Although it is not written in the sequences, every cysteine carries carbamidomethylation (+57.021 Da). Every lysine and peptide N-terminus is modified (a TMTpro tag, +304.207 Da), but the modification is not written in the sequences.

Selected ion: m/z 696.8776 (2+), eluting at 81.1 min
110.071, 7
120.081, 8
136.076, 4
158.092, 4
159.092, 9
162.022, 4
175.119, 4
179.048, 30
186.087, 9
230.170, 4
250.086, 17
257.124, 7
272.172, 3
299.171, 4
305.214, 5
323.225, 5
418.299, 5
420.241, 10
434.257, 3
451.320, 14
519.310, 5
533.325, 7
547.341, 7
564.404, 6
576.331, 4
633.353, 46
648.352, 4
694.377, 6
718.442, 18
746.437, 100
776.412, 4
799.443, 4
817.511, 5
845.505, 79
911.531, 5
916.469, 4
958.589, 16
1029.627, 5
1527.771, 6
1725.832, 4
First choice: DVGGIVLANAC [99%]
PTMs: only the fixed ones
Elemental formula: C53[13C]7H102N14[15N]2O19S
Theoretical neutral mass: 1391.7403 Da
Precursor mass error: +0.2 ppm
Bonds covered: 10 of 10
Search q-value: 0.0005
Specificity: one end was not made by the enzyme
Peak annotations: {"179.048": "y(1)", "250.086": "y(2)", "420.241": "b(1)", "519.310": "b(2)", "576.331": "b(3)", "633.353": "b(4)", "746.437": "b(5)", "845.505": "b(6)", "958.589": "b(7)", "1029.627": "b(8)", "718.442": "a(5)", "817.511": "a(6)", "158.092": "int. AN-CO", "186.087": "int. AN", "257.124": "int. ANA", "299.171": "int. LAN", "305.214": "cleaved tag"}

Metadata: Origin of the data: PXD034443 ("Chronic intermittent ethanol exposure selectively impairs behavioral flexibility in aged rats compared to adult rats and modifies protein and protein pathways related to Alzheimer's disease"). Organism(s): Rattus norvegicus. The sample: material: hippocampus; time: young adult (8 weeks old at start); tmt mix: ethanol gavage and water gavage rats; fraction: 24. Protein cleavage by trypsin. Spectra from Q Exactive HF.